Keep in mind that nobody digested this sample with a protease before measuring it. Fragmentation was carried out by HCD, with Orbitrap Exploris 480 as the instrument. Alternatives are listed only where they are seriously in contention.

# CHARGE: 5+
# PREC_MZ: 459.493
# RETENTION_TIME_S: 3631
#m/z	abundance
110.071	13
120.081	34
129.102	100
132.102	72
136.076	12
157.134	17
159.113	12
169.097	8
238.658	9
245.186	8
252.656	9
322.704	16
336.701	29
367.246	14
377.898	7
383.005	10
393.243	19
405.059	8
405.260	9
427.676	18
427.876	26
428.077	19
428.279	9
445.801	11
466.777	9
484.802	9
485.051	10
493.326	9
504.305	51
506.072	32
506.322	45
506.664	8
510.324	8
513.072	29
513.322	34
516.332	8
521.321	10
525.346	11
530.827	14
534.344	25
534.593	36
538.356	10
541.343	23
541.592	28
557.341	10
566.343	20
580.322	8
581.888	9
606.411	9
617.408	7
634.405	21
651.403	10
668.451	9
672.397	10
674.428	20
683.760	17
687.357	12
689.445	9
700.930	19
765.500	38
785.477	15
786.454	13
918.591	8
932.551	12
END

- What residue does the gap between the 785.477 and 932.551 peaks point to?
  The residue mass of phenylalanine (F) is 147.068, which matches the gap of 147.074.

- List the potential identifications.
  * PLRHPALFKAIGVKPPRGILL | very high, 99%

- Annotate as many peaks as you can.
  110.071,imm(H)
120.081,imm(F)
132.102,y1
169.097,internal PA
245.186,y2
252.656,b4++
336.701,b6++
367.246,b3
377.898,b10+++
393.243,b7++
466.777,b8++
504.305,b4
510.324,b14+++
521.321,internal PPRGI
525.346,y10++
530.827,b9++
557.341,b10-H2O++
566.343,b10++
581.888,y11++
617.408,y12++
634.405,internal PPRGIL
651.403,b12++
668.451,y6
672.397,b6
683.760,b19+++
700.930,b13++
765.500,y7
785.477,b7
932.551,b8

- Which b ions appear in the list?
  b3, b4, b6, b7, b8, b9, b10, b12, b13, b14 and b19.